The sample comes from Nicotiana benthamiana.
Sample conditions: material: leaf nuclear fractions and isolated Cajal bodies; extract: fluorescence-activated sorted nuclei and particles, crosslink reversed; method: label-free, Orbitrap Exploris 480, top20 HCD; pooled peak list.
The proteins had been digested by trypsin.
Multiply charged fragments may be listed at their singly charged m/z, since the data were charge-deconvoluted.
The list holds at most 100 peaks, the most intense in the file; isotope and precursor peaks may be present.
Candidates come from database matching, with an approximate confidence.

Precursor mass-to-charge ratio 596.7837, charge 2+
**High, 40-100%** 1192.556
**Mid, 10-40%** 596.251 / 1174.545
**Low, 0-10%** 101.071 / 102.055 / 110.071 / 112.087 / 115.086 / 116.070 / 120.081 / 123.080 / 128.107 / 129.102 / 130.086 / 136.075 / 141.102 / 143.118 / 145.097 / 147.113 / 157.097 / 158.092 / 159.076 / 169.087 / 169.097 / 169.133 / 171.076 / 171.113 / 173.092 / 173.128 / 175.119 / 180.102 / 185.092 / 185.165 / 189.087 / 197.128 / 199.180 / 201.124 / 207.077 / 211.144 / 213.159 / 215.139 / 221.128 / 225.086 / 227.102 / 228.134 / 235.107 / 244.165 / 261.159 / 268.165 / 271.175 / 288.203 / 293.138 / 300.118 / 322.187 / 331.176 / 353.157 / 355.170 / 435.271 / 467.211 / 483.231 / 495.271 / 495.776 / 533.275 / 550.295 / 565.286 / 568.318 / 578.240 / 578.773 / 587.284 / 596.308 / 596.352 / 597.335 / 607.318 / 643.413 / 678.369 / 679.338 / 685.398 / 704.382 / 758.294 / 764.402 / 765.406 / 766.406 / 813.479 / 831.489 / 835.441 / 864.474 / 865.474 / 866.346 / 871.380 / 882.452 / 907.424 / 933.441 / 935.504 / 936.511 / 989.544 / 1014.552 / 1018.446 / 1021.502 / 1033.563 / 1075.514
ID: [Acetyl]-EADREDLFR [moderate]
Measured neutral mass: 1191.553 Da
Explained peaks: 102.055: E immonium, 112.087: R-NH3 immonium, 120.081: F immonium, 158.092: y1-NH3, 175.119: y1, 225.086: b2-H2O, 322.187: y2, 435.271: y3, 533.275: y4-NH3, 550.295: y4, 679.338: y5, 758.294: b6, 835.441: y6, 871.380: b7, 933.441: y7-NH3, 1018.446: b8, 1021.502: y8, 1192.556: p